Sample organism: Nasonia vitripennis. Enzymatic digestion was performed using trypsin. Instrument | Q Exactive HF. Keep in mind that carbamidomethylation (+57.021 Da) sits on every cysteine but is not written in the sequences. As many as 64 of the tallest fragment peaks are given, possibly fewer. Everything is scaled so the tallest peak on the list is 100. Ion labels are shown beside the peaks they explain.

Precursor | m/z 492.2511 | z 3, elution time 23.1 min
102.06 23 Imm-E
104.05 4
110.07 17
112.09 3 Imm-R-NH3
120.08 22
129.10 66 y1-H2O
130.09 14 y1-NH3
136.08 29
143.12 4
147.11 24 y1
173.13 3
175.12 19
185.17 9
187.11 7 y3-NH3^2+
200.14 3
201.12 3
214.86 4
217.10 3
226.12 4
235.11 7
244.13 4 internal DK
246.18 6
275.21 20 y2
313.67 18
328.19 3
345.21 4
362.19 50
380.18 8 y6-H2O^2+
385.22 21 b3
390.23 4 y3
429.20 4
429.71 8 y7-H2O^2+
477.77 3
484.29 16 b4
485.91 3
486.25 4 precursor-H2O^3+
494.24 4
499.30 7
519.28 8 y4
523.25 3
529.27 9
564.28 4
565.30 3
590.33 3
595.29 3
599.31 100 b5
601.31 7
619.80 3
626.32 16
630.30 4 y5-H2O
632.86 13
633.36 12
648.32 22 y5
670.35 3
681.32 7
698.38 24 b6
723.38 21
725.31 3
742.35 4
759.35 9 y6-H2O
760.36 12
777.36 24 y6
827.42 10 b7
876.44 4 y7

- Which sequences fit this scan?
    RLDVDVEEEDKK [very strong, 99%]